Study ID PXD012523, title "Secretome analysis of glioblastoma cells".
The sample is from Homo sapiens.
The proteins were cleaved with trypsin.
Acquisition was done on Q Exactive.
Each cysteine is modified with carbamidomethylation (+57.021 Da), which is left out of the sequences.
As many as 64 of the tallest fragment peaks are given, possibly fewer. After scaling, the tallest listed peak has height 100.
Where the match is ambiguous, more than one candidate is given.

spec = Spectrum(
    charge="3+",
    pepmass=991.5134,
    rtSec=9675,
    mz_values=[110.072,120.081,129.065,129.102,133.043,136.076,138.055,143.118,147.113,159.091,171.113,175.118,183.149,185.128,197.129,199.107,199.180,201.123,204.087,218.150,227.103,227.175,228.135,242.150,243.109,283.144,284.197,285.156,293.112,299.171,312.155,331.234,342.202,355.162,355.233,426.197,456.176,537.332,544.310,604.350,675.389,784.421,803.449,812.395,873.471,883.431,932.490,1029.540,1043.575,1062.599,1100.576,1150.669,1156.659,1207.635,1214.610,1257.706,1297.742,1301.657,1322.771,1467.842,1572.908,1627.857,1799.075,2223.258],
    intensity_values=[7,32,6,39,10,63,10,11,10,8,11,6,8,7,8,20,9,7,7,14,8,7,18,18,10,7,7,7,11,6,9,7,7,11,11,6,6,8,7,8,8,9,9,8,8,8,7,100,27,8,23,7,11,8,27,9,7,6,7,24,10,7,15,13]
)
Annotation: F immonium = 120.081; y1-18 = 129.102; C(cam) immonium = 133.043; Y immonium = 136.076; a2 = 143.118; y1 = 147.113; b2 = 171.113; int. LA = 185.128; int. PE-28 = 199.107; int. LL-28 = 199.180; y2-17 = 201.123; y2 = 218.150; int. PE = 227.103; int. LL = 227.175; int. LN = 228.135; int. IQ = 242.150; int. QN = 243.109; b3 = 284.197; int. YE = 293.112; int. ALN = 299.171; y3 = 331.234; int. PEQ = 355.162; b4 = 355.233; int. APEQ = 426.197; int. YYE = 456.176; y5 = 604.350; y6 = 675.389; y7 = 803.449; y8 = 932.490; y9 = 1029.540; b10 = 1062.599; y10 = 1100.576; y11 = 1214.610
Call: LGLALNFSVFYYEIQNAPEQACLLAK
Certainty: high
Calculated monoisotopic mass: 2971.5154 Da; Precursor mass error: +1.0 ppm; Intensity explained: 66%; Backbone bonds with an ion: 14 of 25; Precursor neutral mass: 2971.518 Da